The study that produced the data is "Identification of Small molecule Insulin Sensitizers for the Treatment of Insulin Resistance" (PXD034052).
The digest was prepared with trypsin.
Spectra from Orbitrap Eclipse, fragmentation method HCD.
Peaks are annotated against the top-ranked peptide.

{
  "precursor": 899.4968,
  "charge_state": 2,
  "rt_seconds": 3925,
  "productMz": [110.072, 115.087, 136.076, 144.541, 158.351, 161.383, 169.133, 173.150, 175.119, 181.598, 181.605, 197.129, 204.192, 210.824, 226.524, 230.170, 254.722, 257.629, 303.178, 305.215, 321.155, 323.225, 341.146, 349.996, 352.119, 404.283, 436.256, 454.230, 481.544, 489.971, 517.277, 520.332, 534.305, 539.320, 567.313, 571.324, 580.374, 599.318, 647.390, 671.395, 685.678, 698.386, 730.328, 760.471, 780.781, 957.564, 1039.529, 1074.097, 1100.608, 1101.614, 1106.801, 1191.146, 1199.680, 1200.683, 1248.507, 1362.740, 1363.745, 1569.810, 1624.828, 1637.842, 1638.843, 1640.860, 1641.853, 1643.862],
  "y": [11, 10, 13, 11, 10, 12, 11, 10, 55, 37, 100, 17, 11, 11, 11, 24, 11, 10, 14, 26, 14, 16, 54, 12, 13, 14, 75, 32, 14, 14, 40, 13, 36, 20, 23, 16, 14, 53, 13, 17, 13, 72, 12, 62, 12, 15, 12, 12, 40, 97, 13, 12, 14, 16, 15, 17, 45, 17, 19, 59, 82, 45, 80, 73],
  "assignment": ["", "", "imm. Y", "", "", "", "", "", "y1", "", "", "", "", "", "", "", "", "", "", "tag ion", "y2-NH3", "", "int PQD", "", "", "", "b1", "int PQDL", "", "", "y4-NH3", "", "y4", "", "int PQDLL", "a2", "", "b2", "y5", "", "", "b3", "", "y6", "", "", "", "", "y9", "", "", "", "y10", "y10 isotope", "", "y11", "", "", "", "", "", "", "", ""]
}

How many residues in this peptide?
Peptide length = 12 residues.

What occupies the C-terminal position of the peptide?
R, that is, arginine.

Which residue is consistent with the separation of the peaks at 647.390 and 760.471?
With a residue mass of 113.084, leucine or isoleucine (L/I) matches the gap of 113.081.

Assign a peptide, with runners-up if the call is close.
1. [+304.2071]-MYVPQDLLPVYR: confident

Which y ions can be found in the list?
y1, y4, y5, y6, y9, y10 and y11.